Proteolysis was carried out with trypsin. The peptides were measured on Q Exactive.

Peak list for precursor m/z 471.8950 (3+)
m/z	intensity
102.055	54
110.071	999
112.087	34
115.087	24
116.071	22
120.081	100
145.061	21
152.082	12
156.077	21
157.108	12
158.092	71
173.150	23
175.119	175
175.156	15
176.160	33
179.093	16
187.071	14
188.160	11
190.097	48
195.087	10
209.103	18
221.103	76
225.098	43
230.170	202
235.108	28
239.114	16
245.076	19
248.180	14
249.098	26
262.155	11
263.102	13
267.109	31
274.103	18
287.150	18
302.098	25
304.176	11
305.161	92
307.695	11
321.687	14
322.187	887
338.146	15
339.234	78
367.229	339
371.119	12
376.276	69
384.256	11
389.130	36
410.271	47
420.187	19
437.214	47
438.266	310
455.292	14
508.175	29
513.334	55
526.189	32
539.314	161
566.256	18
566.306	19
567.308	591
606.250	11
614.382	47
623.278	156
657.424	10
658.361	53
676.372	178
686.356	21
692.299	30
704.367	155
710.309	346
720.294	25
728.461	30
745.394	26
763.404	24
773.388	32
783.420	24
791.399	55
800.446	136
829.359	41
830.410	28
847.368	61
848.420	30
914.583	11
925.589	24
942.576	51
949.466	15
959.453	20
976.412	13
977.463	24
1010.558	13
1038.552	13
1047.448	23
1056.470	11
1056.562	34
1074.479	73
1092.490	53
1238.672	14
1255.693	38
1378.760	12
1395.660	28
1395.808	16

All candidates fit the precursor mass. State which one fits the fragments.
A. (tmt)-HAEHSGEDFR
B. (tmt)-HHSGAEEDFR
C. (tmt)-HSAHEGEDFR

Select A ((tmt)-HAEHSGEDFR).

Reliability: 99%
Peak annotations:
110.071	imm. H
322.187	y2
567.308	b3
710.309	y6
367.229	b1
438.266	b2
230.170	cleaved tag
676.372	a4
175.119	y1
539.314	a3
623.278	y5
704.367	b4
120.081	imm. F
305.161	y2-NH3
339.234	a1
1074.479	b8-H2O
158.092	y1-NH3
847.368	y7
791.399	b5
102.055	imm. E
1092.490	b8
437.214	y3
410.271	a2
225.098	HS internal
829.359	y7-H2O
389.130	SGED internal
112.087	imm. R-NH3
773.388	b5-H2O
267.109	EH internal
848.420	b6
692.299	y6-H2O
830.410	b6-H2O
235.108	DF-CO internal
249.098	EH-H2O internal
302.098	GED internal
977.463	b7
763.404	a5
1047.448	y9
145.061	SG internal
686.356	b4-H2O
959.453	b7-H2O
420.187	y3-NH3
245.076	ED internal
566.256	y4
274.103	SGE internal
239.114	EH-CO internal
949.466	a7
338.146	AEH internal
187.071	GE internal
976.412	y8
263.102	DF internal
157.108	y1-H2O
606.250	y5-NH3
304.176	y2-H2O